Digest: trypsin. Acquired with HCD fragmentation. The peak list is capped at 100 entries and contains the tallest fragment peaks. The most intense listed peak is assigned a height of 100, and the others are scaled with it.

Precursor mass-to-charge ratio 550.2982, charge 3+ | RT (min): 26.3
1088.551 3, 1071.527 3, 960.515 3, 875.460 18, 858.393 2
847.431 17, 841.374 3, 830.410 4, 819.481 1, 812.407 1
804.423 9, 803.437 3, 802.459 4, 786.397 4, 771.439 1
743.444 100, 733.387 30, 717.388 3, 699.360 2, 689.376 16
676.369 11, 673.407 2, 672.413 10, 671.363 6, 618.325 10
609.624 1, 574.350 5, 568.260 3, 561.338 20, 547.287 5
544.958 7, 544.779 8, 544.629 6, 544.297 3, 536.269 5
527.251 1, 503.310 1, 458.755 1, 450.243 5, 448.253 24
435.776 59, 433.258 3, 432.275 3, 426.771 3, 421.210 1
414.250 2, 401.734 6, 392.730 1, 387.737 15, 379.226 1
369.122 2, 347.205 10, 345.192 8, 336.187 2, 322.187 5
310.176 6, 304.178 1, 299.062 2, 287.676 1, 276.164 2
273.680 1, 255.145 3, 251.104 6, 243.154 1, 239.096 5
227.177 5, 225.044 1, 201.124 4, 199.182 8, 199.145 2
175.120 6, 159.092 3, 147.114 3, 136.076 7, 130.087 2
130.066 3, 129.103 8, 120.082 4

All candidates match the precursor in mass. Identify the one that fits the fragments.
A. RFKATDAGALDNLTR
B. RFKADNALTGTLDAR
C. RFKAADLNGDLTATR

Choice C, RFKAADLNGDLTATR.

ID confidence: firm, 99%
Fragment annotation: 120.08 [immonium F]; 175.12 [y(1)]; 243.15 [b(4)-H2O 2+]; 276.16 [y(2)]; 287.68 [b(5) 2+]; 304.18 [b(2)]; 336.19 [b(6)-H2O 2+]; 345.19 [b(6) 2+]; 347.21 [y(3)]; 392.73 [b(7)-H2O 2+]; 401.73 [b(7) 2+]; 432.28 [b(3)]; 448.25 [y(4)]; 450.24 [b(8)-NH3 2+]; 458.76 [b(8) 2+]; 503.31 [b(4)]; 536.27 [b(10)-NH3 2+]; 544.30 [parent-H2O 3+]; 544.63 [parent-NH3 3+]; 544.78 [b(10) 2+]; 561.34 [y(5)]; 574.35 [b(5)]; 671.36 [b(6)-H2O]; 676.37 [y(6)]; 689.38 [b(6)]; 733.39 [y(7)]; 802.46 [b(7)]; 830.41 [y(8)-NH3]; 847.43 [y(8)]; 960.52 [y(9)]; 1071.53 [b(10)-NH3]; 1088.55 [b(10)]